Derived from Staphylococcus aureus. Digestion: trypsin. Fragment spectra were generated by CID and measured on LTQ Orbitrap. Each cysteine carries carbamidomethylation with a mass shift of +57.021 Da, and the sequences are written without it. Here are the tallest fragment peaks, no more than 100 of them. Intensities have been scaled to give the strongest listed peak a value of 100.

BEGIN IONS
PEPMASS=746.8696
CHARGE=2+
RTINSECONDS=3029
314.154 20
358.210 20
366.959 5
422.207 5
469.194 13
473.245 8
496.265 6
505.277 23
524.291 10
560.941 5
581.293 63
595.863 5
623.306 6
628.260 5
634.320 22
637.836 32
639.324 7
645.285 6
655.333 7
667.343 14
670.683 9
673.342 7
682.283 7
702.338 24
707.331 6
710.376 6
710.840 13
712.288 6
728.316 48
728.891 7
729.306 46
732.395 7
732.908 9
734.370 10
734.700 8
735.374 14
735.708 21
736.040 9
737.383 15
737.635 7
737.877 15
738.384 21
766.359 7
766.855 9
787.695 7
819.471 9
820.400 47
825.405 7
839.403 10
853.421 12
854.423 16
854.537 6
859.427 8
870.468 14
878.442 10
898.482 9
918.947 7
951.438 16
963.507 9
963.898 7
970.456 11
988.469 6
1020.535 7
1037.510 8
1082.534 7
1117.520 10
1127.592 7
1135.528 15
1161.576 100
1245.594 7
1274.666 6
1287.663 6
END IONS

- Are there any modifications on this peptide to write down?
  Modifications to report: none.

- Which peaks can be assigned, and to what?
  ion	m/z
y4	358.21
y5 +F	505.28
y6 +E	634.32
y7 +W	820.40
y8 +M	951.44
y10 +PL	1161.58
y10(2+)	581.29
y11 +L	1274.67
y11(2+)	637.84
b6	673.34
b7 +W	859.43
b8 +E	988.47
b9 +F	1135.53
b3-H2O	314.15
b5-H2O	524.29
b6-H2O	655.33
b8-H2O	970.46
b9-H2O	1117.52

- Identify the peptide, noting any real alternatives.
  MSLPLMWEFPGGK (firm)

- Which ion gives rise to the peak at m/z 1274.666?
  The ion at m/z 1274.666 is y11, corresponding to the last 11 residues (LPLMWEFPGGK), charge 1+.

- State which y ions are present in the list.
  y4, y5, y6, y7, y8, y10 and y11.